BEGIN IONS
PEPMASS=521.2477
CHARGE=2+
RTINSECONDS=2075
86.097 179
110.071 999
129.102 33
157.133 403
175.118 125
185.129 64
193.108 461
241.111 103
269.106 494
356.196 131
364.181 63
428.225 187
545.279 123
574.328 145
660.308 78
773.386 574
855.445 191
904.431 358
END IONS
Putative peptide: HMLDNAQGR
Estimated confidence: confident, 99%
Could also be: -
Molecular formula: C41H68N16O14S | Calculated monoisotopic mass: 1040.4822 Da | Precursor error: -1.3 ppm | Bond coverage: 5 of 8 | Source protein: Protein CobW (cobW, Q88H57) | Residues: 26-34 | Protein's organism: Pseudomonas putida | Observed mass: 1040.481 Da | Residues whose order the peaks leave open: N5-G8
Explained peaks:
y1 175.118
y5 545.279
y6 660.308
y7 773.386
y8 904.431
b2 269.106
b3-H2O 364.181
a2 241.111
immonium L/I 86.097
immonium H 110.071

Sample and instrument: The analysed material came from Pseudomonas putida KT2440. Recorded for this sample: strain: PaW85 (KT2440 isogenic); material: whole cells; genotype: rluA deletion; medium: M9 glucose + casamino acids; time: mid-log phase. Enzyme: trypsin. Instrument = LTQ Orbitrap XL.